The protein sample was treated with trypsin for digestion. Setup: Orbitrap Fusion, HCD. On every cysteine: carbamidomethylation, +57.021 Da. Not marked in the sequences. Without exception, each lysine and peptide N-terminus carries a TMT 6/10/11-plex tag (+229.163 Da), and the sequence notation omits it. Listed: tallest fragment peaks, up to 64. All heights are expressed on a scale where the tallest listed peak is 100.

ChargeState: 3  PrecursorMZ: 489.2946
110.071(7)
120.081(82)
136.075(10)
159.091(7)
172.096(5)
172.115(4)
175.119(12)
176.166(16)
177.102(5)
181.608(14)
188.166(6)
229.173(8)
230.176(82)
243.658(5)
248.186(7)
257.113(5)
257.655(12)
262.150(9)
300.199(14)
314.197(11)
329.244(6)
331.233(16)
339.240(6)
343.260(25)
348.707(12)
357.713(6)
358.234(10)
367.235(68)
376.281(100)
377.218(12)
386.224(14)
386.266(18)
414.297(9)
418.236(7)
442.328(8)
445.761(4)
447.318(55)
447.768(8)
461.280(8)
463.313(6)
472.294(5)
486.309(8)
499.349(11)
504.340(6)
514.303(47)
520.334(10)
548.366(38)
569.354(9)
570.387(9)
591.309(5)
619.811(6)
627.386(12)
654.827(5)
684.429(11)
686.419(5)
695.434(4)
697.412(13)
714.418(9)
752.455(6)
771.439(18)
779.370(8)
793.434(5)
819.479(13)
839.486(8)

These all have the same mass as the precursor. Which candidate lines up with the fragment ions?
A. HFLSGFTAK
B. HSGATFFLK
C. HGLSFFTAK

It is A, HFLSGFTAK.

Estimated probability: 99%
Peaks accounted for: 376.281 [y1], 447.318 [y2], 548.366 [y3], 695.434 [y4], 752.455 [y5], 839.486 [y6], 367.235 [b1], 514.303 [b2], 257.655 [b2++], 627.386 [b3], 314.197 [b3++], 714.418 [b4], 357.713 [b4++], 771.439 [b5], 386.224 [b5++], 348.707 [b4-H2O++], 377.218 [b5-H2O++], 339.240 [a1], 486.309 [a2], 686.419 [a4], 110.071 [immonium H], 120.081 [immonium F]